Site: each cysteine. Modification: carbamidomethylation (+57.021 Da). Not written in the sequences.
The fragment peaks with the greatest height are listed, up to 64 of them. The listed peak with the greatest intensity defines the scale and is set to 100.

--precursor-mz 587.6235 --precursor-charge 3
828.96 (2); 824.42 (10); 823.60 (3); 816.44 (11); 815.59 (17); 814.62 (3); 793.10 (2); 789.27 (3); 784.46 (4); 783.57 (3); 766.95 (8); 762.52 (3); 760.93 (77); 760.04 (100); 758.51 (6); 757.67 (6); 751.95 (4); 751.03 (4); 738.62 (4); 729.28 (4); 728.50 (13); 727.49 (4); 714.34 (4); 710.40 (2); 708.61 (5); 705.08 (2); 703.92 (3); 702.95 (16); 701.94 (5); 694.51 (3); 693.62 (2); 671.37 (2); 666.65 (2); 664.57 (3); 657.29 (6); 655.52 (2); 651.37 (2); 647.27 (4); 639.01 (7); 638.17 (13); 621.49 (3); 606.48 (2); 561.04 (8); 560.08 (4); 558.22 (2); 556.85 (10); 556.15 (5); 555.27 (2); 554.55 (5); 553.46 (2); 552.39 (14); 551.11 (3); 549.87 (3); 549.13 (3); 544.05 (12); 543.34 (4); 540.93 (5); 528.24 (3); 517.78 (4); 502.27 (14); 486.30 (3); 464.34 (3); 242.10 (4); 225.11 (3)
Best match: LQDEIQNMK(+4.03)EEM(+15.99)AR(+6.02) - 98%
Modifications: a SILAC label on K9, oxidation on M12 and a heavy SILAC label on R14
Elemental formula: C64[13C]6H115[2H]4N21O27S2
Error: +0.5 ppm
Bond coverage: 7 of 13
Neutral mass: 1759.849 Da
Assigned peaks: 760.04 [y12^2], 815.59 [y13-H2O^2], 702.95 [y11^2], 638.17 [y10^2], 544.05 [b9-H2O^2 or y13-H2O^3], 824.42 [y13^2], 657.29 [y5], 242.10 [b2], 727.49 [b6], 486.30 [b4], 528.24 [y4]

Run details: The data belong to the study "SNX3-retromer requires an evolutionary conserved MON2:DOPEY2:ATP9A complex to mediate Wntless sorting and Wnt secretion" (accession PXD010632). The sample derives from Homo sapiens. Recorded for this sample: strain: RPE-1; material: cell lysate; extract: GFP nanotrap immunoprecipitation; silac channels: GFP (light), GFP-SNX3 (medium), GFP-SNX12 (heavy). Proteolysis: trypsin. MS/MS on LTQ Orbitrap Velos, fragmentation by CID. The fragment scans are low resolution (about ±0.5 m/z).